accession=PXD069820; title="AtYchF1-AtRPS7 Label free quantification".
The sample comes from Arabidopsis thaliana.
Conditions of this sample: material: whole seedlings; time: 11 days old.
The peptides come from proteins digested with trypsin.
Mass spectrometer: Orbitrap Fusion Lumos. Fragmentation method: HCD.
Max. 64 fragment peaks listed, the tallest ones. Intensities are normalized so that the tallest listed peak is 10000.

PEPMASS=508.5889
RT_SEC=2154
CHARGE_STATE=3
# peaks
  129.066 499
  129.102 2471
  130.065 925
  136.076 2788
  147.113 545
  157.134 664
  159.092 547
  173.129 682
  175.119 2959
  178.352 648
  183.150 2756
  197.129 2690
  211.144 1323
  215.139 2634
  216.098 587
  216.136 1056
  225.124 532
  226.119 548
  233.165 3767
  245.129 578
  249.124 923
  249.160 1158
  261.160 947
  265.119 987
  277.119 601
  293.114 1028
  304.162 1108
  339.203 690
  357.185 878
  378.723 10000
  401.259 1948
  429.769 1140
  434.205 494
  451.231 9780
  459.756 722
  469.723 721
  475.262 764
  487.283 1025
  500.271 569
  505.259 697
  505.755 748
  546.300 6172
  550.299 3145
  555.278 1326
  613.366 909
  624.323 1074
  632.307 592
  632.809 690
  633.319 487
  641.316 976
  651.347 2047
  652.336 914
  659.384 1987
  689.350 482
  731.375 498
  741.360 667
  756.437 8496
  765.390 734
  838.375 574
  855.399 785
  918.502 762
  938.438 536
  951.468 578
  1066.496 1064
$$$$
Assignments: 175.119 = y1; 304.162 = y2; 451.231 = y3; 226.119 = y3^2; 550.299 = y4; 651.347 = y5; 765.390 = y6; 951.468 = y7; 1066.496 = y8; 641.316 = y10^2; 434.205 = y3-17; 632.307 = y10-18^2; 632.809 = y10-17^2; 689.350 = y11-17^2; 225.124 = b2-18; 555.278 = b5-18; 741.360 = b6-18; 855.399 = b7-18; 215.139 = a2; 159.092 = imm(W)
Shortlist:
* EISKDWNTVFER - 0.99
Modified residues: none
Calculated mass: 1522.7416 Da
Bond coverage: 9 of 11
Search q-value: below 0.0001
Looks chimeric with: FLPIANVSR, 2+, precursor 508.80. Ions: 261.160 = b2; 475.262 = y4; 546.300 = y5; 659.384 = y6; 756.437 = y7